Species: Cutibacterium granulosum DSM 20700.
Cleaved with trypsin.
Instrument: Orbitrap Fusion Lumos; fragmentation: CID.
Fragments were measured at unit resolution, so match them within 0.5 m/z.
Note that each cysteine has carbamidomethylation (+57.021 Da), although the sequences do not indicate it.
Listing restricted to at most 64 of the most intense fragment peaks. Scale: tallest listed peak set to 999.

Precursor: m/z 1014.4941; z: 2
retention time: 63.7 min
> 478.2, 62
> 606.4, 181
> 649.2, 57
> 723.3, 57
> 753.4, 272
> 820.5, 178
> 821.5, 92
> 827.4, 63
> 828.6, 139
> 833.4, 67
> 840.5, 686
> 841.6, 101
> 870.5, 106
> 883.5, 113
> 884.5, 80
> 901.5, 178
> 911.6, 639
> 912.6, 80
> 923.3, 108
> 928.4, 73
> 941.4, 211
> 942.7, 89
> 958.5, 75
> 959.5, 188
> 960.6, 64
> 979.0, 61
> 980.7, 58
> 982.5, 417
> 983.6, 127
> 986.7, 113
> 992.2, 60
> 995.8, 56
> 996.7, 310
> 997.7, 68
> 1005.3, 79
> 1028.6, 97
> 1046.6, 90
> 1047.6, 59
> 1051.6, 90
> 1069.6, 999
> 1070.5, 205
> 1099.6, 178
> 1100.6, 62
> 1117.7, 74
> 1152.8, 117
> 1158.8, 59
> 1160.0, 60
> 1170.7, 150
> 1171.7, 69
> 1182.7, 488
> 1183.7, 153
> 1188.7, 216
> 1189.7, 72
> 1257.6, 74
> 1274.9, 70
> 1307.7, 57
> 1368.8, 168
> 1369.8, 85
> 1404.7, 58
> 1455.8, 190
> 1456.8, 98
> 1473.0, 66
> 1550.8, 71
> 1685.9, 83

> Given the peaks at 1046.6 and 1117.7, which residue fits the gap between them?
Gap: 71.1 | Match: alanine (A) | Residue mass: 71.0

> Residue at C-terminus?
Lysine, i.e. K.

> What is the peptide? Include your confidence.
1. ASLATESWLSAASFQETTK: strong, 90%

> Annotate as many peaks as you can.
478.2 = y4+, 606.4 = y5+, 753.4 = y6+, 828.6 = b8-H2O+, 840.5 = y7+, 841.6 = y7+ 13C, 911.6 = y8+, 912.6 = y8+ 13C, 959.5 = b9+, 960.6 = b9+ 13C, 979.0 = y18++, 982.5 = y9+, 983.6 = y9+ 13C, 1028.6 = b10-H2O+, 1046.6 = b10+, 1047.6 = b10+ 13C, 1051.6 = y10-H2O+, 1069.6 = y10+, 1070.5 = y10+ 13C, 1099.6 = b11-H2O+, 1100.6 = b11-H2O+ 13C, 1117.7 = b11+, 1170.7 = b12-H2O+, 1171.7 = b12-H2O+ 13C, 1182.7 = y11+, 1183.7 = y11+ 13C, 1188.7 = b12+, 1189.7 = b12+ 13C, 1257.6 = b13-H2O+, 1368.8 = y12+, 1369.8 = y12+ 13C, 1404.7 = b14-H2O+, 1455.8 = y13+, 1456.8 = y13+ 13C, 1550.8 = b15+, 1685.9 = y15+

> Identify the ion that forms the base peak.
Ion y10+ is the peak at m/z 1069.6: the last 10 residues (SAASFQETTK), charge 1+.